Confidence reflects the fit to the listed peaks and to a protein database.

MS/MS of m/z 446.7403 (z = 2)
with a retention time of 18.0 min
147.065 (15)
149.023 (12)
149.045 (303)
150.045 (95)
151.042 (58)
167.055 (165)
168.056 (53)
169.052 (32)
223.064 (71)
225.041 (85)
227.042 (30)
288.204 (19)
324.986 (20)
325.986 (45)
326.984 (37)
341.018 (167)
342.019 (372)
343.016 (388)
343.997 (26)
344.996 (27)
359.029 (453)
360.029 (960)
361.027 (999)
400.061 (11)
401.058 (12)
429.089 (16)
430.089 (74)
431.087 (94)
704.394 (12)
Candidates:
#1 TSSTLEVR | 0.45
Precursor neutral mass: 891.466 Da
Peak identities: 704.394 is y(6)

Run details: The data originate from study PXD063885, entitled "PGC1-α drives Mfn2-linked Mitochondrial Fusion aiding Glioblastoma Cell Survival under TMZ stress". The sample was prepared from Homo sapiens. Proteins reduced with TCEP, alkylated with iodoacetamide, trypsin-digested for 16 h at 37°C, C18-cleaned, dried and resuspended in 2% acetonitrile with 0.1% formic acid; analysed on an Orbitrap Exploris 240. Protease: trypsin. Acquisition: HCD on Orbitrap Exploris 240.